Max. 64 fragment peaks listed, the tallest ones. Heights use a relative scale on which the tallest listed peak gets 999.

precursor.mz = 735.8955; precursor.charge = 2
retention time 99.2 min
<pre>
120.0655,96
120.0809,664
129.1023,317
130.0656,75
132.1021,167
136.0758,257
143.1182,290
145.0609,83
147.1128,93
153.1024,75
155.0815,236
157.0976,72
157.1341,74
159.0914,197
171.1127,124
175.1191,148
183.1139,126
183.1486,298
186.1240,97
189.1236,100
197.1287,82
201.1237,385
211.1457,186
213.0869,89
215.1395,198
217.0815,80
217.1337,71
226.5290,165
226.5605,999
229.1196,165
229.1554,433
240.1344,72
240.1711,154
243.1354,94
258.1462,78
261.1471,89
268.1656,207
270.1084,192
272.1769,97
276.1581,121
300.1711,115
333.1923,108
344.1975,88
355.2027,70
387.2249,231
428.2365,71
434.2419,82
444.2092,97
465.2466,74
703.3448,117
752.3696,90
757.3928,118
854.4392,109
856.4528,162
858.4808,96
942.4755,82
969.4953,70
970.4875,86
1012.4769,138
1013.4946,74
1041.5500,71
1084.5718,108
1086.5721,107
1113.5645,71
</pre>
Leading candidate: WLLSQEVIDPGIT (confidence 75%)
Precursor neutral mass: 1469.776 Da
Interpreted peaks:
y4: 387.2249
y2-H2O: 215.1395
imm W: 159.0914
b7: 856.4528
b6: 757.3928
b2: 300.1711
b9: 1084.5718
a2: 272.1769
y1: 120.0655

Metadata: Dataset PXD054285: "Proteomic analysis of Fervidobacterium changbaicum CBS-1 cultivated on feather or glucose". This sample is of Fervidobacterium changbaicum origin. Comparative shotgun proteomics of the thermophilic bacterium Fervidobacterium changbaicum CBS-1 grown anaerobically on chicken feather or glucose as sole carbon source. Cellular proteome and exoproteome were analysed to find enzymes involved in feather keratin degradation. Recorded for this sample: strain: CBS-1; genome: CP026721. The enzyme used for digestion was trypsin. Spectra from Orbitrap Exploris 480.